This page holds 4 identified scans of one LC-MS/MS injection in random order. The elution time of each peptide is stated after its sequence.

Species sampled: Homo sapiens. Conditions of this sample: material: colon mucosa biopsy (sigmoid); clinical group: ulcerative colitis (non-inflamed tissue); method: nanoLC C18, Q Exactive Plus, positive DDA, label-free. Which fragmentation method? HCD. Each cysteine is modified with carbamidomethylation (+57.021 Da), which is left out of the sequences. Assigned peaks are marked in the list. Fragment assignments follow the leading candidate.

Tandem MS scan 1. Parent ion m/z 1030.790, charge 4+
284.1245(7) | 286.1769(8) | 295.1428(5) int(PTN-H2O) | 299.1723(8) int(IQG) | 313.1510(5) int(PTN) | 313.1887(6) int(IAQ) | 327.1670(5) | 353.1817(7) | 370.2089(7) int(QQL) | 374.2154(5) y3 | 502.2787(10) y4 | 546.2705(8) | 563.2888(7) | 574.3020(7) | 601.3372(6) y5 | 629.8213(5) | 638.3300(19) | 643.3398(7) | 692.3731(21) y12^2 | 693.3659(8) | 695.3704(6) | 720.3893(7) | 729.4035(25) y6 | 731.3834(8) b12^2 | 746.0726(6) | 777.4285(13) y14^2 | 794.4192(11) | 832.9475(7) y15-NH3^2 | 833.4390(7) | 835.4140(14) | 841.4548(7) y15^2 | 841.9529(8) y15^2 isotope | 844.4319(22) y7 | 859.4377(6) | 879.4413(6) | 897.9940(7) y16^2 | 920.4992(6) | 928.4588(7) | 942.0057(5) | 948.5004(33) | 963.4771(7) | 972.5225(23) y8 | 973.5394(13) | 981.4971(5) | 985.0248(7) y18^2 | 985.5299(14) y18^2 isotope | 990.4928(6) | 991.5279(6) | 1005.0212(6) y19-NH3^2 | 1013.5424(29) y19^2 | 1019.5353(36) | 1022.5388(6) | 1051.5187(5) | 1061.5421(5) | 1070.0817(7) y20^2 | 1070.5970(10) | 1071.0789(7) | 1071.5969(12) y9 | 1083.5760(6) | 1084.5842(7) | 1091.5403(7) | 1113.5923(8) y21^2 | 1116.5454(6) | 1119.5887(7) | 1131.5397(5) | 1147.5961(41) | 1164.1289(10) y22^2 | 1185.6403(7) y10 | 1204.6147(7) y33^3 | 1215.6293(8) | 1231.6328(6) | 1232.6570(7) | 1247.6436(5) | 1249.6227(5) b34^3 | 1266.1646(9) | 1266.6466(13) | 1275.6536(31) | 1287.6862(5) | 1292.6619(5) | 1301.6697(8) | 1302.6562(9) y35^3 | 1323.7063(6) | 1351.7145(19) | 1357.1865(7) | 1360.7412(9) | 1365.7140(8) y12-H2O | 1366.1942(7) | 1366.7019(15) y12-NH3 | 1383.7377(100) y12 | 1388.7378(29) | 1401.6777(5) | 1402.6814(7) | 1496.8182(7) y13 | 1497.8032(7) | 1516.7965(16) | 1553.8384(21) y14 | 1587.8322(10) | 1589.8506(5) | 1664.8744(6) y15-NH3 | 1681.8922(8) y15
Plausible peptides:
* LTM(+15.99)FRDIAQQLQATCTSLGSSIQGLPTNVKDQVQQAR, probability 90%
Retention time: 253.8 min

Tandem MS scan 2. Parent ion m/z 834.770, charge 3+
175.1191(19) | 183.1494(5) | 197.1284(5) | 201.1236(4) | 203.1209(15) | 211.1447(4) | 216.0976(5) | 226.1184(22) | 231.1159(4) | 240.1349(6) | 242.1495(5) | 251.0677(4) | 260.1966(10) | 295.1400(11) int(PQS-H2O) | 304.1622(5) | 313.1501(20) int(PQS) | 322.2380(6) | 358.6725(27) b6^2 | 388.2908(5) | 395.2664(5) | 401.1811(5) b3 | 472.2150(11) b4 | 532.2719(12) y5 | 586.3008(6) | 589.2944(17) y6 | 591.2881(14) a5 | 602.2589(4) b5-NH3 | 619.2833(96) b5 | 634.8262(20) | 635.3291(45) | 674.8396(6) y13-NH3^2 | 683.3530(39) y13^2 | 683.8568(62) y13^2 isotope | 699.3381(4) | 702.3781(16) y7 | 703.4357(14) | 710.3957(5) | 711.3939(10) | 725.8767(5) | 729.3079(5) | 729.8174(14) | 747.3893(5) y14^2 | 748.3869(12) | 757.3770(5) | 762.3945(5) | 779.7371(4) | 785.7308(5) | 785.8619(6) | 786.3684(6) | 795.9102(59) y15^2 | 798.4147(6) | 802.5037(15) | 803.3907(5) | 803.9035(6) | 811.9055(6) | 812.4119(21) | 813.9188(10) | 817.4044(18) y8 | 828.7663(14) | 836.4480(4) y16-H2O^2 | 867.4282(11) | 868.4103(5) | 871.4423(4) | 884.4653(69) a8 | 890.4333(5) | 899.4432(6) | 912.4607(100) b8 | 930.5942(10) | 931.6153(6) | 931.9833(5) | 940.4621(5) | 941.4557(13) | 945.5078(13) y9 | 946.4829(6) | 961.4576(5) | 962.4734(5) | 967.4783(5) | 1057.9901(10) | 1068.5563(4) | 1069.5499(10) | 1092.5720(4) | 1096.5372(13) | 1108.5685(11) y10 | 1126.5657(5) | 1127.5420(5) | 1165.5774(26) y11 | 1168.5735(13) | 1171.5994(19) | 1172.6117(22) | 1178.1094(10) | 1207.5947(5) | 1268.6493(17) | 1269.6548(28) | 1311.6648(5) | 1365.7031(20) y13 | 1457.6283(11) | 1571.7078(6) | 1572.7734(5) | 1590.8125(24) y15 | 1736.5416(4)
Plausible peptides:
* RDEAFPPVPQSLGYKDLGPNSSK, probability 90%
Retention time: 112.6 min

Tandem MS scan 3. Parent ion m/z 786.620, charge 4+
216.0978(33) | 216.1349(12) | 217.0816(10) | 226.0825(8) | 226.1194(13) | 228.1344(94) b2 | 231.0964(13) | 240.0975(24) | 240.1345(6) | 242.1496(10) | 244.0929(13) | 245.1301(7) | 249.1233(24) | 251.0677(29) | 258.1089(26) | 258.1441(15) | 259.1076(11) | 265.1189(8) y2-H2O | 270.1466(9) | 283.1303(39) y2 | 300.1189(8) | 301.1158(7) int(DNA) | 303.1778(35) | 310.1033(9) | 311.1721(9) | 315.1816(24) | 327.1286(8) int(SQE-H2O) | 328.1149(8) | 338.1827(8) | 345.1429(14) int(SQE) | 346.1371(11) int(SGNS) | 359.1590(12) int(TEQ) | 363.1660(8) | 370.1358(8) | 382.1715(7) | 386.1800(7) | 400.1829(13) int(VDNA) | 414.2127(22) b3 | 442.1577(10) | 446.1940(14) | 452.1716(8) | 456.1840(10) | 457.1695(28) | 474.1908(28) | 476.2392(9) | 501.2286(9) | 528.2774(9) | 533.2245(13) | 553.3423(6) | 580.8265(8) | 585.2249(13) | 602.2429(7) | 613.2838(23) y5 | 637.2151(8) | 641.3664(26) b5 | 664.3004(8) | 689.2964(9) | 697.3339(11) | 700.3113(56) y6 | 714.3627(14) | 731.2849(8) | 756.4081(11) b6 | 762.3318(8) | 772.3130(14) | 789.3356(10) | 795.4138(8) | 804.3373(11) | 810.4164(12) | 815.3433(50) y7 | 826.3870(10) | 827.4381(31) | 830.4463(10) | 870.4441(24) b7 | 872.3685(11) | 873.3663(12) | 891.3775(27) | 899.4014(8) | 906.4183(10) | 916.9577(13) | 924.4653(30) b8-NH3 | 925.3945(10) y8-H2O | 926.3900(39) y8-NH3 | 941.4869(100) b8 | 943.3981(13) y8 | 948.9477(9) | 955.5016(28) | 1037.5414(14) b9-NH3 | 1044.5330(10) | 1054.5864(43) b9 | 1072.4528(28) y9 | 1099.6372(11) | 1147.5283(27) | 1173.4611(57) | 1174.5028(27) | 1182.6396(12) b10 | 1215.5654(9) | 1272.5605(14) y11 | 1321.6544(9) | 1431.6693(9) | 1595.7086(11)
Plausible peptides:
* VQWKVDNALQSGNSQESVTEQDSKDSTY, probability 99%
Retention time: 103.5 min

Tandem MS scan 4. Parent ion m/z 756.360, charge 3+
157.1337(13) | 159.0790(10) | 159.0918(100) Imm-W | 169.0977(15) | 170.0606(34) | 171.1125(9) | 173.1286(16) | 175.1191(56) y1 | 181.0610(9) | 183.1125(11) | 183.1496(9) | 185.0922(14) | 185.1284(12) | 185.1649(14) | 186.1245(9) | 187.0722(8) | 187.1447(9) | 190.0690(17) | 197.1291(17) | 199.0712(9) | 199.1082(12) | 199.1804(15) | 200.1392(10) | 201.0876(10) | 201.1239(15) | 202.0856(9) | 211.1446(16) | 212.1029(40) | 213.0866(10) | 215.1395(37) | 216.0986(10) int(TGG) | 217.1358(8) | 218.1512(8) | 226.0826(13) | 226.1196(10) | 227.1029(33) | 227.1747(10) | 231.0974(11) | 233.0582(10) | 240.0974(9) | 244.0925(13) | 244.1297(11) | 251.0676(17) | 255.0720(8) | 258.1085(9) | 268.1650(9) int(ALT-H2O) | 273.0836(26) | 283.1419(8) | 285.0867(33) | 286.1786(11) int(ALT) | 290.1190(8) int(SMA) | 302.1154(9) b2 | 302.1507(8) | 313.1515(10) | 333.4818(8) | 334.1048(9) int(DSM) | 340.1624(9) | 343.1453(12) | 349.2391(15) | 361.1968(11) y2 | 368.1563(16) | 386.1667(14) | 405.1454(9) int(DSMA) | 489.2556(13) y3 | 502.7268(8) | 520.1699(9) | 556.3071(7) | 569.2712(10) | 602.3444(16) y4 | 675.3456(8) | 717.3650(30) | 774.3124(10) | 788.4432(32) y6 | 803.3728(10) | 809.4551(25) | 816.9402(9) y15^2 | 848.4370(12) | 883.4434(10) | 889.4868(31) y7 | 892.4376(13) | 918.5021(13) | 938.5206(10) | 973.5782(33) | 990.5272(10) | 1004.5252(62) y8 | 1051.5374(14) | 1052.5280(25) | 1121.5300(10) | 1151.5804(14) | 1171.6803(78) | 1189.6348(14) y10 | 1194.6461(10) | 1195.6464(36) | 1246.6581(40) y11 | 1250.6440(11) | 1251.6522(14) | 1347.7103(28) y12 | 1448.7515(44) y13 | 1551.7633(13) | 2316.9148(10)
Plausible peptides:
* WDDSMALTTGGKDTSVLQWR, probability 90%
Retention time: 158.0 min